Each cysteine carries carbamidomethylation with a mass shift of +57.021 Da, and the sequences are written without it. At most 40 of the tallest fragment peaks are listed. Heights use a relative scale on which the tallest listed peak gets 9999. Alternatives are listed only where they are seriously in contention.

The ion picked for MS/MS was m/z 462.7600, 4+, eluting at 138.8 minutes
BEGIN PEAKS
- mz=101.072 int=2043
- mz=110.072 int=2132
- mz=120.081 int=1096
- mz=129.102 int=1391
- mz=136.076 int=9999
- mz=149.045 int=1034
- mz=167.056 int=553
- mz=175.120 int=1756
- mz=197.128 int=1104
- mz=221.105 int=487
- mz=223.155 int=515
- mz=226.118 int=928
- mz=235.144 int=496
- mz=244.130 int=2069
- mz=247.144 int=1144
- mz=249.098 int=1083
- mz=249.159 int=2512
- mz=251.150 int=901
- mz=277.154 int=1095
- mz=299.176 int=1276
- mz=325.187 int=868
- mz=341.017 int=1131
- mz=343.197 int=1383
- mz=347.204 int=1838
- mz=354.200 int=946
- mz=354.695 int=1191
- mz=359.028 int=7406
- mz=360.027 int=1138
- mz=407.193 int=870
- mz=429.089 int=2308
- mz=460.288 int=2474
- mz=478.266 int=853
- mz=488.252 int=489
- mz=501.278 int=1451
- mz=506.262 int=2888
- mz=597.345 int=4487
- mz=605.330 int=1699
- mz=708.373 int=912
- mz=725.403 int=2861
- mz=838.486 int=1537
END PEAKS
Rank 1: KDVYVQLYLQHLTAR via the M+1 peak 0.90
Modified residues: none
Molecular formula: C85H135N23O23
Calculated mass: 1846.0101 Da
Cleavages seen: 11 of 14
Protein match: Lamina-associated polypeptide 2, isoform alpha (TMPO, P42166)
Position in protein: 34-48
Order not shown by the fragments: K1-D2, Q6-L7, T13-A14
Fragment matches:
101.072  immonium Q
110.072  immonium H
136.076  immonium Y
175.120  y1
223.155  int(HL-CO)
226.118  b2-H2O
244.130  b2
249.159  int(LY-CO)
251.150  int(HL)
277.154  int(LY)
299.176  y5++
325.187  b3-H2O
343.197  b3
347.204  y3
354.200  y6-H2O++
354.695  y6-NH3++
460.288  y4
478.266  a4
488.252  b4-H2O
501.278  y8++
506.262  b4
597.345  y5
605.330  b5
708.373  y6-NH3
725.403  y6
838.486  y7

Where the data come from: The sample under study is from Homo sapiens. The study maps proteome changes in primary human peripheral blood mononuclear cells upon inflammatory stimulation and subsequent dexamethasone treatment. This dataset holds the cytoplasmic protein fraction of untreated control cells from three donors, each analysed as four subsamples with two runs each. Sample conditions: material: peripheral blood mononuclear cells; treatment: untreated control; extract: cytoplasmic proteins; method: LC-MS/MS, Q Exactive. Proteins were digested with trypsin. Fragmentation technique: HCD.